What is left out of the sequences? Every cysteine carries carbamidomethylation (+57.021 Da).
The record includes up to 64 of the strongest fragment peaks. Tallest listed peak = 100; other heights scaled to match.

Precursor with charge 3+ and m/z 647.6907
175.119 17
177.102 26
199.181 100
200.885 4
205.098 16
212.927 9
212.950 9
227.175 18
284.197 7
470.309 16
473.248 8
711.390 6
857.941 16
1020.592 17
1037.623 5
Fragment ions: 199.181 is a_2 | 177.102 is int GF-CO | 227.175 is b_2 | 175.119 is y_1 | 1020.592 is y_9-NH3 | 205.098 is int GF | 857.941 is y_15++ | 473.248 is y_4 | 284.197 is b_3 | 711.390 is y_6-NH3 | 1037.623 is y_9
Match: LIGFETNEPLVVRPNSR
Reliability: 0.90
PTMs: none; Mass error: +1.2 ppm; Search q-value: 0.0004; Order not shown by the fragments: F4-E8, P9-R13, P14-S16

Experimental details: Biological source: Microbacterium sp. LEw-1055. Sample conditions: strain: Viu22. Digest: trypsin. Analysis was carried out on Q Exactive HF.